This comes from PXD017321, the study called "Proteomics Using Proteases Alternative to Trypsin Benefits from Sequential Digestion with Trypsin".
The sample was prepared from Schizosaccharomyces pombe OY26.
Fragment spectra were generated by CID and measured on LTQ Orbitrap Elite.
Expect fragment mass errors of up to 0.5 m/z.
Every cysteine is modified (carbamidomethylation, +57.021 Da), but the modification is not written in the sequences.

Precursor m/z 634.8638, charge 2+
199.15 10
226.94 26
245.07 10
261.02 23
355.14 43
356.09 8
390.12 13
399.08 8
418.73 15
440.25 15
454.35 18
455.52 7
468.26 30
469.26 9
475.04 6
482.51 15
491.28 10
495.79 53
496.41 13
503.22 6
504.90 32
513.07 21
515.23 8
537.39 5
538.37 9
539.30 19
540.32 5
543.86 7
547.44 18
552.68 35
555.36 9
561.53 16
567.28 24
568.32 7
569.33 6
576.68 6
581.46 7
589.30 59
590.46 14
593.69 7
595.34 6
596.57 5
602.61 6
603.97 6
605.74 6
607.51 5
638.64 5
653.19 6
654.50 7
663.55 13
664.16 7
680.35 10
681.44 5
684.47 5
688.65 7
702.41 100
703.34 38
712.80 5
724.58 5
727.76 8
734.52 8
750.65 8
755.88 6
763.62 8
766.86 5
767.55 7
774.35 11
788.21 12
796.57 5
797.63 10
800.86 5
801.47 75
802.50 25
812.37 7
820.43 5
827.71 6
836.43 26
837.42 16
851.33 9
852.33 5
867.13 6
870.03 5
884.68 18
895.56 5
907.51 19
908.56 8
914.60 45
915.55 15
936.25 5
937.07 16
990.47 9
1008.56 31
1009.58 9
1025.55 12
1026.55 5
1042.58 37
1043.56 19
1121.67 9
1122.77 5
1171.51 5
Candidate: PEQLVLRATLE
ID confidence: 99%
Not ruled out: -
Mods: none
Molecular formula: C56H97N15O18
Intensity explained: 61%
Bonds covered: 9 of 10
Source protein: Small ribosomal subunit protein RACK1 (cpc2, Q10281)
Location: 2-12
Protein's organism: Schizosaccharomyces pombe
Measured neutral mass: 1267.713 Da
Order taken from the database: P1-E2
Fragment assignments: a2 199.15 | b2 226.94 | y2 261.02 | b3 355.14 | b3 isotope 356.09 | b7++ 418.73 | a4 440.25 | b8++ 454.35 | b4 468.26 | b4 isotope 469.26 | b9++ 504.90 | a5 539.30 | b5 567.28 | b5 isotope 568.32 | y5 589.30 | y5 isotope 590.46 | b6 680.35 | b6 isotope 681.44 | y6-H2O 684.47 | y6 702.41 | y6 isotope 703.34 | y7 801.47 | y7 isotope 802.50 | b7 836.43 | b7 isotope 837.42 | b8 907.51 | b8 isotope 908.56 | y8 914.60 | y8 isotope 915.55 | b9-H2O 990.47 | b9 1008.56 | b9 isotope 1009.58 | y9-NH3 1025.55 | y9-NH3 isotope 1026.55 | y9 1042.58 | y9 isotope 1043.56 | b10 1121.67 | b10 isotope 1122.77